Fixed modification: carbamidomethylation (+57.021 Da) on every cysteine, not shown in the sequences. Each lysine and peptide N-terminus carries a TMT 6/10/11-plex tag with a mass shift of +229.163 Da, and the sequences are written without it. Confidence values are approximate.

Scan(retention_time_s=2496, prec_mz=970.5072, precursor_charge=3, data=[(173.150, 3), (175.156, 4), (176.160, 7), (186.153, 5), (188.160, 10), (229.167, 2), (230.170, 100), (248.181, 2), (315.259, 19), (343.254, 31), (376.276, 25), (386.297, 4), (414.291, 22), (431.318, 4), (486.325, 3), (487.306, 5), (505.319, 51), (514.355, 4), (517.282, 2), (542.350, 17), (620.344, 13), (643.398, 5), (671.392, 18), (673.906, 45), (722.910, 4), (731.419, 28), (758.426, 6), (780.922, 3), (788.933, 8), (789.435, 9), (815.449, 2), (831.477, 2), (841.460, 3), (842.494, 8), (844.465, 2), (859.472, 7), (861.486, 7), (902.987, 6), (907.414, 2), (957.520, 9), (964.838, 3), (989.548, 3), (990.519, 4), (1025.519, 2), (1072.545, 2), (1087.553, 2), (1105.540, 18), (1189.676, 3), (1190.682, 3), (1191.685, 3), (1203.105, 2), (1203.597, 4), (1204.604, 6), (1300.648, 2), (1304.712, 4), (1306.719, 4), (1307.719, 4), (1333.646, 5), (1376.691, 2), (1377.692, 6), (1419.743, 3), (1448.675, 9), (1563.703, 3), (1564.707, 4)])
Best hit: LAQESTMDVEN(+0.98)DKQQLDEK
Confidence: secure, 99%
Molecular formula: C114[13C]12H208N27[15N]3O45S | Calculated monoisotopic mass: 2908.4944 Da | Intensity explained: 83% | Cleavages seen: 17 of 18 | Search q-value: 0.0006 | Observed mass: 2908.500 Da
Assignments:
- whole tag, 230.170
- a(1), 315.259
- b(1), 343.254
- y(1), 376.276
- a(2), 386.297
- b(2), 414.291
- KQ internal, 486.325
- y(2)-H2O, 487.306
- y(2), 505.319
- a(3), 514.355
- b(3), 542.350
- y(3), 620.344
- a(4), 643.398
- b(4), 671.392
- y(7)++, 673.906
- y(8)-NH3++, 722.910
- y(8)++, 731.419
- b(5), 758.426
- y(9)++, 788.933
- y(9)++ 13C, 789.435
- a(6), 831.477
- b(6)-H2O, 841.460
- y(5)-NH3, 844.465
- b(6), 859.472
- y(5), 861.486
- y(11)++, 902.987
- prec-NH3+++, 964.838
- y(6), 989.548
- b(7), 990.519
- b(8), 1105.540
- b(17)++, 1203.105
- b(17)++ 13C, 1203.597
- b(9), 1204.604
- b(10), 1333.646
- b(11), 1448.675
- b(12), 1563.703
- b(12) 13C, 1564.707

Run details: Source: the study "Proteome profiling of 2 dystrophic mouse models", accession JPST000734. Biological source: Mus musculus. Experimental condition: strain: C57BL/6 background; material: tibialis anterior muscle; health: mixed: healthy and Duchenne muscular dystrophy models; multiplexed genotypes: wild type, mdx, mdx52 (3 mice each); fraction: IEF fraction 10. For digestion, trypsin was used. Instrument used: Q Exactive. Fragmentation used: HCD.